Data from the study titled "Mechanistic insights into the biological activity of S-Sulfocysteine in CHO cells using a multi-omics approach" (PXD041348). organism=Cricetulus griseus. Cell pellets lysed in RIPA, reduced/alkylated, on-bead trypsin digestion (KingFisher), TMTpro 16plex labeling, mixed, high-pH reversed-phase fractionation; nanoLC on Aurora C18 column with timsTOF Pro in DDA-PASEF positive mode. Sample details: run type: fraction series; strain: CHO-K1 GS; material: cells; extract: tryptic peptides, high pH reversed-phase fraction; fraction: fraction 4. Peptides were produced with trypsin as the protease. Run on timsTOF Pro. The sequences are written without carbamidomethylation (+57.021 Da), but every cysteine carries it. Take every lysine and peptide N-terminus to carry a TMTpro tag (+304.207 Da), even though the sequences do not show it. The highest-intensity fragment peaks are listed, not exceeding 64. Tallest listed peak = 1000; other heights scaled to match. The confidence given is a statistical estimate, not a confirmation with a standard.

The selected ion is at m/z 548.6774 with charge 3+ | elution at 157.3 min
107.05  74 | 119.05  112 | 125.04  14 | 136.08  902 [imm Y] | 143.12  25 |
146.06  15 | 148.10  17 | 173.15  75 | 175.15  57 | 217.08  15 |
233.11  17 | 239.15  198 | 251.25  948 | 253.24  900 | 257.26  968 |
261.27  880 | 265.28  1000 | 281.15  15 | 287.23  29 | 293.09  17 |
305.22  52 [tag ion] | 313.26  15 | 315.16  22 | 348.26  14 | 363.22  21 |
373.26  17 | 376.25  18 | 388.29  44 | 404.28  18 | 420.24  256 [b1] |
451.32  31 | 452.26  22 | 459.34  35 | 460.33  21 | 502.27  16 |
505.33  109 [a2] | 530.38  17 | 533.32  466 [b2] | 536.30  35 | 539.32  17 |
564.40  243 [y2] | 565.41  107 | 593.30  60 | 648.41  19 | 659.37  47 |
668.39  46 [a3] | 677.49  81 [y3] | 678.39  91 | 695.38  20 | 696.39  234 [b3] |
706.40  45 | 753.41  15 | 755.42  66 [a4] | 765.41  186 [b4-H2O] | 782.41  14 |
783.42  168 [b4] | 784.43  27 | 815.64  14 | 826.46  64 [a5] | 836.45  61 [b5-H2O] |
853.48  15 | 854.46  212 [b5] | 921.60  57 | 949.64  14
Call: DLYSALIKL (99%)
Elemental formula: C65[13C]14H132N12[15N]4O20 | Precursor mass error: -3.1 ppm | Matched intensity: 33% | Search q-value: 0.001 | Protein: CAAX prenyl protease (Zmpste24, G3HCM4) | Observed mass: 1643.010 Da